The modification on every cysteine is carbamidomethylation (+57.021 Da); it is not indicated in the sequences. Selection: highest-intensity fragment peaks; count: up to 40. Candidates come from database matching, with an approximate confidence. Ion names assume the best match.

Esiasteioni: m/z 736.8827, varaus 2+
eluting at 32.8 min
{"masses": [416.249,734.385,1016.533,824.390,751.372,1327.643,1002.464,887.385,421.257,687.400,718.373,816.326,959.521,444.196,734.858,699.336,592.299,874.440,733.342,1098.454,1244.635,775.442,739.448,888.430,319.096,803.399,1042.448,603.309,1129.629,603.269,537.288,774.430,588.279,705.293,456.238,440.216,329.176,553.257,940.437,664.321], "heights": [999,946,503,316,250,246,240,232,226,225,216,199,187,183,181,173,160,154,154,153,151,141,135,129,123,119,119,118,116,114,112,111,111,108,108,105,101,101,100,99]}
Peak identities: 416.249 (y4) | 687.400 (y7) | 774.430 (y8) | 959.521 (y10) | 1016.533 (y11) | 1129.629 (y12) | 1244.635 (y13) | 699.336 (b7) | 553.257 (b6-H2O) | 940.437 (b10-H2O)
Likeliest peptide: EVDLGGQSATVPATK [near certain, 99%]
Modifications: none | Molecular formula: C62H105N17O24 | Precursor mass error: -0.7 ppm | Matched intensity: 32% | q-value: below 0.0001 | Observed mass: 1471.751 Da

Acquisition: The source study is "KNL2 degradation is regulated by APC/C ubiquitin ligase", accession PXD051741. Source organism: Arabidopsis thaliana. Experimental condition: extract: IgG bead affinity purification, in-gel tryptic digest. Cleaved with trypsin. Acquired on maXis.